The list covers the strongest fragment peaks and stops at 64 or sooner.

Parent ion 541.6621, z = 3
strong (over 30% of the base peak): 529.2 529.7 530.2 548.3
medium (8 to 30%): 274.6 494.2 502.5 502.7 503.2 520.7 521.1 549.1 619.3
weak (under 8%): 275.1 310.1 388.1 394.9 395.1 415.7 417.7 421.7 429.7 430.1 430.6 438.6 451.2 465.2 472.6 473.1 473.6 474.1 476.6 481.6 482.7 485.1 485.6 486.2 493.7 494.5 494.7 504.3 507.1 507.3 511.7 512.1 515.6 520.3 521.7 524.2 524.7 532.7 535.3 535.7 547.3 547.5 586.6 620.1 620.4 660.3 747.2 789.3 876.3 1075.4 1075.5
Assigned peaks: 274.6 y2 2+, 451.2 y1, 494.2 b6-NH3 2+ or b6-H2O 2+, 502.5 b6 2+, 529.2 b7-H2O 2+ or b2-NH3, 530.2 y2-H2O or y7-H2O 2+, 548.3 y2, 549.1 y2 13C, 619.3 y3, 620.1 y3 13C, 660.3 b3, 789.3 b4, 876.3 b5, 1075.4 b7
Sequence: K(+304.21)LNESQAPK(+304.21) [moderate]; or (+304.21)-KLNESQAPK(+304.21) [very low]
Same sequence; the site is what is uncertain.
Precursor neutral mass: 1621.964 Da

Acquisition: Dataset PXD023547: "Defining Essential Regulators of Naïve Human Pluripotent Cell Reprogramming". The sample material stems from Homo sapiens. Recorded for this sample: material: pluripotent stem cell chromatin; extract: anti-PCGF3+5 chromatin immunoprecipitation (RIME). Cleaved with trypsin. Acquisition details: instrument Orbitrap Fusion Lumos, fragmentation CID. MS2 resolution: low (0.5 m/z tolerance).